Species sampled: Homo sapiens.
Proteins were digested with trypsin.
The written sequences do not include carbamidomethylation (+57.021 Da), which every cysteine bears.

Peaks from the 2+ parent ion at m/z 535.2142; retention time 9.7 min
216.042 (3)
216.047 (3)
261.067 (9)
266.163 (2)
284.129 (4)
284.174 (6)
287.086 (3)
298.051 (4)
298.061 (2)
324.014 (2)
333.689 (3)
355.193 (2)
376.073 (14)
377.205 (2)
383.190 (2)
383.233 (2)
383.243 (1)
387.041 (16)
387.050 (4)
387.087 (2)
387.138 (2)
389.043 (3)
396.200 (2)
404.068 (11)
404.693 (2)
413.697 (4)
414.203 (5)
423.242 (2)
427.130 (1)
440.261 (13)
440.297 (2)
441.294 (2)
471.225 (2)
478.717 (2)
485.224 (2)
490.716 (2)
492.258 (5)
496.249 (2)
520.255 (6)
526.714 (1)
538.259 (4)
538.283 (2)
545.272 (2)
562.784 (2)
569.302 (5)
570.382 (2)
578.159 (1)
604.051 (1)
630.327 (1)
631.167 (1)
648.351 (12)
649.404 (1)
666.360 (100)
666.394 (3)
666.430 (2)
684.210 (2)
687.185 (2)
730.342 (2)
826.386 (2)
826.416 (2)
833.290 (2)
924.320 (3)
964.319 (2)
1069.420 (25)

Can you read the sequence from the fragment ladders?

With a charge of 2+, the precursor at m/z 535.2142 amounts to 1068.414 Da as a neutral molecule.

y ladder (C-terminus first), start = water + proton (19.018):
y2 284.174: +265.156 = maybe H + K; order not shown
y3 383.243: +99.069 = V
y4 440.261: +57.018 = G
y5 569.302: +129.041 = E
y6 666.360: +97.058 = P
y7 826.386: +160.026 = C(+57.02)
MH+ minus the last y ion: 243.04 = Y(+79.97)

Stepping through the b ions from the N-terminus, beginning from a proton (1.007):
b? 404.068: +403.061 = a stretch of undetermined residues
b? 687.185: +283.117 = maybe P + W; order not shown
Difference between MH+ less water and the last b ion: 364.23 = a stretch of undetermined residues

These singly charged ions give only part of the sequence: Y(ph)CPEGV<gap 265.156>.

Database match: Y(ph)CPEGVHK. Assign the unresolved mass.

265.156: HK, 265.154 by calculation
Its calculated mass is 1068.410 Da, and the precursor gives 1068.414.

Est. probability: 0.99
Peak assignments:
ion	m/z
y2	284.17
y3	383.24
y4	440.26
y5	569.30
y6	666.36
y7	826.39
y7(2+)	413.70
b2	404.07
b5	687.19
y2-H2O	266.16
y4-NH3	423.24
y6-H2O	648.35
y7-H2O(2+)	404.69
a1	216.04
a2	376.07
p	1069.42
internal PEGV	383.19
internal PEGVH	520.26
y7(2+) M+1	414.20